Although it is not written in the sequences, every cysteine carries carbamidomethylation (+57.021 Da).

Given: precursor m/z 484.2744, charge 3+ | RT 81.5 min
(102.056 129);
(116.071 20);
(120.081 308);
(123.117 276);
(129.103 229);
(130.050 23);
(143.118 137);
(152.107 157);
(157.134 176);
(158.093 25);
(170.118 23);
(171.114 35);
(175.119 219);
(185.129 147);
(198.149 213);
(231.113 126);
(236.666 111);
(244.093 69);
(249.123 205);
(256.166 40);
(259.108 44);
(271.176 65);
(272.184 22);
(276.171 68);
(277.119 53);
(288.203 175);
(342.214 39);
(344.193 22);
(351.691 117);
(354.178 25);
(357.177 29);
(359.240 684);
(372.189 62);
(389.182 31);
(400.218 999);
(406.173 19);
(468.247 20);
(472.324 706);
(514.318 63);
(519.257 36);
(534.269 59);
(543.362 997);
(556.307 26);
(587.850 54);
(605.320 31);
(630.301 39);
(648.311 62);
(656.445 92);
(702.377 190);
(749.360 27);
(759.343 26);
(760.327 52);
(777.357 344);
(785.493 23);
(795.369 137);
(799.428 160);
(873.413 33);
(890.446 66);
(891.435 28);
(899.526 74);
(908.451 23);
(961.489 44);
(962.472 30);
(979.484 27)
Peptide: EFFKNELALAIR - 99%
Formula: C68H107N17O18; Monoisotopic mass: 1449.7980 Da; Error: +2.3 ppm; Share of listed intensity explained: 64%; Backbone bonds with an ion: 10 of 11; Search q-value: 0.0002; Neutral mass: 1449.801 Da; Order not fixed by the main ion series: E1-F2
Fragment ions:
a1	102.056
immonium F	120.081
internal LA-CO	157.134
y1-NH3	158.093
y1	175.119
internal LA	185.129
y4^2	236.666
internal NE	244.093
a2	249.123
internal ALA	256.166
b2-H2O	259.108
y2-NH3	271.176
y5^2	272.184
internal FK	276.171
b2	277.119
y2	288.203
y3-NH3	342.214
internal KNE-H2O	354.178
internal NEL	357.177
y3	359.240
internal KNE	372.189
b6-H2O^2	389.182
b3-H2O	406.173
y4	472.324
y9^2	514.318
internal FKNE	519.257
b4-H2O	534.269
y5	543.362
y10^2	587.850
b5-H2O	648.311
y6	656.445
b6-H2O	777.357
y7	785.493
b6	795.369
b7-H2O	890.446
y8	899.526
b7	908.451
b8	979.484

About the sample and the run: The study covers Caenorhabditis briggsae and Pristionchus pacificus. Experimental condition: material: whole animals (gravid adults); genotype: wild type; treatment: IgG control (rabbit IgG); time: adult; extract: immunoprecipitation. enzyme=trypsin. Instrument and fragmentation method: Q Exactive Plus, HCD.